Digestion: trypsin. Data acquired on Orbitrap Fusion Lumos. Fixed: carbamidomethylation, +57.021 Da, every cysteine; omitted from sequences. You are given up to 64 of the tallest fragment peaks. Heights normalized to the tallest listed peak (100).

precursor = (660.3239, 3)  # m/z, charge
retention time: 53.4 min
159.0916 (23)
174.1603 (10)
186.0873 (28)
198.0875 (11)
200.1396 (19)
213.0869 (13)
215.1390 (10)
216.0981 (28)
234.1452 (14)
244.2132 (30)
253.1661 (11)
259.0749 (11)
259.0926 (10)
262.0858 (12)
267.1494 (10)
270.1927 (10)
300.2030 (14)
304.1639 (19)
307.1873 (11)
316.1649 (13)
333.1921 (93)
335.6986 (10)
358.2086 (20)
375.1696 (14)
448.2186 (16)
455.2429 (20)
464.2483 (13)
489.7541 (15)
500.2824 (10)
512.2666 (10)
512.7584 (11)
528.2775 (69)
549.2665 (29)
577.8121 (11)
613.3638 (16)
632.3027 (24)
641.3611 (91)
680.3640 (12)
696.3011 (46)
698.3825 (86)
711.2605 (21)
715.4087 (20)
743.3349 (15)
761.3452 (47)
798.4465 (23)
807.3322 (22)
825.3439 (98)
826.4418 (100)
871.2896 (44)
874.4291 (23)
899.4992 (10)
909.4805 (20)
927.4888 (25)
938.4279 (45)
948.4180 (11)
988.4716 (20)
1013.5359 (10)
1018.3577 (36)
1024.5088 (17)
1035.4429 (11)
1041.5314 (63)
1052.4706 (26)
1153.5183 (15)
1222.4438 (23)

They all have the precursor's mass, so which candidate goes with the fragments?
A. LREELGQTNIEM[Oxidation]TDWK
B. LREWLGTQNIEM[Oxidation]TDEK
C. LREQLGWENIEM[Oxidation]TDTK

A.

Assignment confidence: secure, 99%
Fragment matches:
826.4418,b7
825.3439,y6
333.1921,y2
641.3611,b5
698.3825,b6
528.2775,b4
1041.5314,b9
761.3452,y6-CH4SO
696.3011,y5
938.4279,y7
549.2665,y4
186.0873,GQ internal
216.0981,y3-NH3^2+
1052.4706,y8
927.4888,b8
632.3027,y5-CH4SO
874.4291,y7-CH4SO
798.4465,a7
159.0916,imm. W
807.3322,y6-H2O
909.4805,b8-H2O
988.4716,y8-CH4SO
455.2429,b8-H2O^2+
1024.5088,b9-NH3
613.3638,a5
448.2186,y3
1153.5183,y9
316.1649,y2-NH3
464.2483,b8^2+
253.1661,b2-NH3
512.7584,b9-NH3^2+
577.8121,b10^2+
1035.4429,y8-NH3
259.0926,EE internal
512.2666,b9-H2O^2+
899.4992,a8
270.1927,b2
1013.5359,a9
500.2824,a4
Probably co-isolated: VGFFCCDSDSK (2+), giving y2 234.1452, b3 304.1639, y6 711.2605, y7 871.2896, y8 1018.3577, y10 1222.4438